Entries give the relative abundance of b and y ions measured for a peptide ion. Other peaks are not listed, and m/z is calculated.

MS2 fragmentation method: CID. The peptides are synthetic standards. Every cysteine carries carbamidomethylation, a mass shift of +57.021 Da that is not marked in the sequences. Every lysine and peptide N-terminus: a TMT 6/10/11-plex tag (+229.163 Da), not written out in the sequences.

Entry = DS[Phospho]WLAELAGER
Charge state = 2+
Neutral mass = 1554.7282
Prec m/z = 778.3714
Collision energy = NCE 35
mz	int	Annotation
273.156	80	y(5)²⁺
345.197	380	b(1)
361.183	60	y(3)
373.196	20	y(7)²⁺
429.738	30	y(8)²⁺
432.220	130	y(4)
512.195	120	b(2)
522.777	20	y(9)²⁺
545.304	290	y(5)
606.276	50	y(10)²⁺
674.347	200	y(6)
698.275	70	b(3)
745.384	1000	y(7)
811.359	210	b(4)
858.468	240	y(8)
882.396	150	b(5)
1011.439	170	b(6)
1044.547	720	y(9)
1124.523	90	b(7)
1195.560	60	b(8)
1211.546	180	y(10)
1252.581	10	b(9)
1381.624	110	b(10)
END

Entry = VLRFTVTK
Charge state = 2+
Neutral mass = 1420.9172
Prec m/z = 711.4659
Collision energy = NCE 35
mz	int	Annotation
329.239	342	b(1)
376.276	1000	y(1)
442.323	263	b(2)
473.308	79	b(6)²⁺
477.323	605	y(2)
490.808	158	y(6)²⁺
523.832	79	b(7)²⁺
547.350	132	y(7)²⁺
576.392	263	y(3)
598.424	553	b(3)
677.440	447	y(4)
745.492	79	b(4)
824.508	947	y(5)
846.540	79	b(5)
945.608	263	b(6)
980.609	79	y(6)
1046.656	447	b(7)
1093.693	237	y(7)
END

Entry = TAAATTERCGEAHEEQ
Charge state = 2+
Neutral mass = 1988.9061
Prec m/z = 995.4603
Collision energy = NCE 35
mz	int	Annotation
331.218	30	b(1)
402.255	100	b(2)
473.292	90	b(3)
516.288	50	b(8)²⁺
542.221	100	y(4)
544.329	140	b(4)
613.258	50	y(5)
624.814	20	b(10)²⁺
645.377	90	b(5)
689.335	200	b(11)²⁺
724.854	130	b(12)²⁺
746.425	60	b(6)
759.318	50	y(13)²⁺
793.383	640	b(13)²⁺
794.836	80	y(14)²⁺
799.322	40	y(7)
830.355	40	y(15)²⁺
857.904	710	b(14)²⁺
875.467	190	b(7)
922.426	1000	b(15)²⁺
959.352	290	y(8)
1031.568	70	b(8)
1115.453	60	y(9)
1244.496	20	y(10)
1248.620	40	b(10)
1345.544	30	y(11)
1377.663	230	b(11)
1446.591	80	y(12)
1448.700	40	b(12)
1517.629	50	y(13)
1588.666	50	y(14)
1659.703	30	y(15)
END

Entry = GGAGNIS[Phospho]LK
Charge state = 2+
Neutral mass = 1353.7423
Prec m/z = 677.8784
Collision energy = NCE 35
mz	int	Annotation
287.192	40	b(1)
344.213	60	b(2)
376.276	440	y(1)
415.250	120	b(3)
470.757	10	y(6)²⁺
472.272	70	b(4)
489.360	1000	y(2)
506.276	10	y(7)²⁺
534.786	20	y(8)²⁺
586.315	170	b(5)
656.358	200	y(3)
699.399	210	b(6)
769.442	340	y(4)
866.397	30	b(7)
883.485	50	y(5)
940.507	70	y(6)
979.481	40	b(8)
1011.544	70	y(7)
1068.565	10	y(8)
END

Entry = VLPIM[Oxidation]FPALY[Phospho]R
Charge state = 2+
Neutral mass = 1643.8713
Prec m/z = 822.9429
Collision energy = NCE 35
mz	int	Annotation
329.239	600	b(1)
418.149	80	y(2)
423.699	10	y(6)²⁺
442.323	1000	b(2)
497.217	10	y(7)²⁺
531.233	60	y(3)
539.375	40	b(3)
602.270	120	y(4)
652.460	260	b(4)
658.827	130	y(10)²⁺
699.323	500	y(5)
799.495	320	b(5)
846.391	220	y(6)
946.563	270	b(6)
993.426	120	y(7)
1043.616	50	b(7)
1106.510	100	y(8)
1114.653	70	b(8)
1203.563	950	y(9)
1227.737	80	b(9)
1316.647	330	y(10)
1470.767	60	b(10)
END